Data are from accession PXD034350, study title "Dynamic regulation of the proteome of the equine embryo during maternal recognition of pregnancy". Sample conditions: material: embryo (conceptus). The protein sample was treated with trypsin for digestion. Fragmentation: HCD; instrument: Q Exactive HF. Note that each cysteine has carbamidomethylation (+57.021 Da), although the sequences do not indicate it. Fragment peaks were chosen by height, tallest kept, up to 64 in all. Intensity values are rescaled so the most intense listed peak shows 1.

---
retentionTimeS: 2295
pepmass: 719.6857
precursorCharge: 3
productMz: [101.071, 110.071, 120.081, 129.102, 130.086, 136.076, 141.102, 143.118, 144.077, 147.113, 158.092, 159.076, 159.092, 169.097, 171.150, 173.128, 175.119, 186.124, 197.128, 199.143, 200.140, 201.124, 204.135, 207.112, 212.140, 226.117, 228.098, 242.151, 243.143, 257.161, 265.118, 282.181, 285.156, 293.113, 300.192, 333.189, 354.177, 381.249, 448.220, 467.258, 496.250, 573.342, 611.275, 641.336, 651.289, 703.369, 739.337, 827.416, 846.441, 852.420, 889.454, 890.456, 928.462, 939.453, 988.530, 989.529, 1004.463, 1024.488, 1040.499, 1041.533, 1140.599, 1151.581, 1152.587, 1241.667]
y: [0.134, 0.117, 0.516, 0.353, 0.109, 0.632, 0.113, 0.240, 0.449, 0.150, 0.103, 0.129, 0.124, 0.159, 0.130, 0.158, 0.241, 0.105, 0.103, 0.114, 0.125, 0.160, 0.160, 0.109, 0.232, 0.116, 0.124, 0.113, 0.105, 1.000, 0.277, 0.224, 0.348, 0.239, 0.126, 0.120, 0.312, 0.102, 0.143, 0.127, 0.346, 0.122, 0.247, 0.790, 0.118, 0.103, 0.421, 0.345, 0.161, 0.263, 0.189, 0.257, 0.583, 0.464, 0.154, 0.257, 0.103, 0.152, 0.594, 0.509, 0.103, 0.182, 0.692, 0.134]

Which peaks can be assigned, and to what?
y1 +R 175.119
y3 +AS 333.189
y4 +Y 496.250
y5 +D 611.275
y6 +Q 739.337
y7 +L 852.420
y8 +S 939.453
y9 +T 1040.499
y17^2+ 889.454
b2 +YE 293.113
b6 651.289
b10 1004.463
y1-NH3 158.092
a2 265.118
internal-PAG 226.117
internal-ALP 282.181
internal-PAGQ 354.177
internal-PAGQL 467.258
immonium Q 101.071
immonium Y 136.076

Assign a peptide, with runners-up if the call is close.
{"YESSALPAGQLTSLQDYASR": "99%"}
Likely interfering peptide: VVTVLTWPGTNPR, charge 2, m/z 720.40; its peaks: b2 199.143, b3 300.192, y6 641.336, y7 827.416, y8 928.462, y11 1241.667